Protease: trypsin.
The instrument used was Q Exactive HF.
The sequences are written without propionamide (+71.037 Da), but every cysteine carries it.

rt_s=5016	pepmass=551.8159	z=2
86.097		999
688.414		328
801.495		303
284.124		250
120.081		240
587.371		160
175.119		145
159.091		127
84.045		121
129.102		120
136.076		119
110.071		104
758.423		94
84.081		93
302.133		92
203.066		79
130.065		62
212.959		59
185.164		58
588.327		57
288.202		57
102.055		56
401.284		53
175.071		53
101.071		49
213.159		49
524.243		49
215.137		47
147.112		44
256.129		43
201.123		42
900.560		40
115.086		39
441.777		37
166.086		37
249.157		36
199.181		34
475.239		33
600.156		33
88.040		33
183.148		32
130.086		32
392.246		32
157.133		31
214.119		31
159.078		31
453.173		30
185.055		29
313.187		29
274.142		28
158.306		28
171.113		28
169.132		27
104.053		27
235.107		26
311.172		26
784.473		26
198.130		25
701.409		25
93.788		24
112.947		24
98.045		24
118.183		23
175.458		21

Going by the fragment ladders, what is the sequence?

The precursor ion at m/z 551.8159 carries charge 2+, so its neutral mass is 1101.617 Da.

Beginning at water plus a proton (19.018), read the y ions from the C-terminus:
y1 175.119: +156.101 = R
y2 288.202: +113.083 = L/I
y3 401.284: +113.082 = L/I
y4 587.371: +186.087 = W
y5 688.414: +101.043 = T
y6 801.495: +113.081 = L/I
y7 900.560: +99.065 = V
How far from the last y ion to MH+? 202.06 = a mass that would fit A + M, or D + S

b ladder as read from the N-terminus, with a proton (1.007) as the base:
b2 203.066: +202.059 = a mass that would fit A + M, or D + S
b3 302.133: +99.067 = V

Partial sequence: <gap 202.059>VLTWLLR. Read L as L or I.

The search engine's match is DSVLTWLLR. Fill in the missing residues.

- DS: calculated 202.059, observed 202.059
Its calculated mass is 1101.618 Da, and the precursor gives 1101.617.

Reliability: 0.99
Peak annotations:
imm. L/I 86.097
a1 88.040
imm. W 159.091
a2 175.071
y1 175.119
b2-18 185.055
int VL-28 185.164
b2 203.066
int VL 213.159
int LT 215.137
a3 274.142
b3-18 284.124
y2 288.202
b3 302.133
y6-18^2 392.246
y3 401.284
y7-18^2 441.777
y4 587.371
y5 688.414
y6-17 784.473
y6 801.495
y7 900.560